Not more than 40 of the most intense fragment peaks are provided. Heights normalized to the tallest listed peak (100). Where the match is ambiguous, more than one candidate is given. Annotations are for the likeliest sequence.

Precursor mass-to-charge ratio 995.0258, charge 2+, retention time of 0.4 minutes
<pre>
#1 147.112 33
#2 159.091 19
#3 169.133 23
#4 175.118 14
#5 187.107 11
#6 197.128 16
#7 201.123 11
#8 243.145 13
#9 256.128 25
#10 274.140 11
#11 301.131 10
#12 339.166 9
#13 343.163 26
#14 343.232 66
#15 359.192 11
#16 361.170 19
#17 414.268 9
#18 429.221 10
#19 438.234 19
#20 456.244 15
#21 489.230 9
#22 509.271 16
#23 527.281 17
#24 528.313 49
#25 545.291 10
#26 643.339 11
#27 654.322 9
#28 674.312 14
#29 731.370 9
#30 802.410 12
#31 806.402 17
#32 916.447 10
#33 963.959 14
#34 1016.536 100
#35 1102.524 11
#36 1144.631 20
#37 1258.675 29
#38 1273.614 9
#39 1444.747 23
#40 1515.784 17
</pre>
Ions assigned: {"y(1)": 147.112, "y(3)": 343.232, "y(4)": 414.268, "y(6)": 528.313, "y(7)": 643.339, "y(8)": 806.402, "y(10)": 1016.536, "y(11)": 1144.631, "y(12)": 1258.675, "y(13)": 1444.747, "y(14)": 1515.784, "b(3)": 274.140, "b(4)": 361.170, "b(6)": 545.291, "b(7)": 731.370, "b(3)-H2O": 256.128, "b(4)-H2O": 343.163, "b(5)-H2O": 456.244, "b(6)-H2O": 527.281, "int(PV-CO)": 169.133, "int(SV)": 187.107, "int(PV)": 197.128, "int(SL)": 201.123, "int(NK)": 243.145, "int(WN)": 301.131, "int(WNK)": 429.221, "int(PIYD)": 489.230, "immonium W": 159.091}
Match: SSVSLAWNKPIYDGGAPVK - very high
Monoisotopic mass: 1988.0367 Da
Precursor mass error: +0.2 ppm
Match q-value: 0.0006
Precursor neutral mass: 1988.037 Da
Order not shown by the fragments: S1-V3, P10-I11, P17-V18

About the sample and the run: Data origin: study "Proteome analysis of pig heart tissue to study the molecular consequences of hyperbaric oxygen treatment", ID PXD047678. Sample species: Sus scrofa domesticus. The sample: material: heart tissue (left ventricle); treatment: control (normobaric ventilation); extract: Triton X-100 soluble supernatant. Digestion enzyme: trypsin. Recorded with HCD fragmentation (instrument: Q Exactive).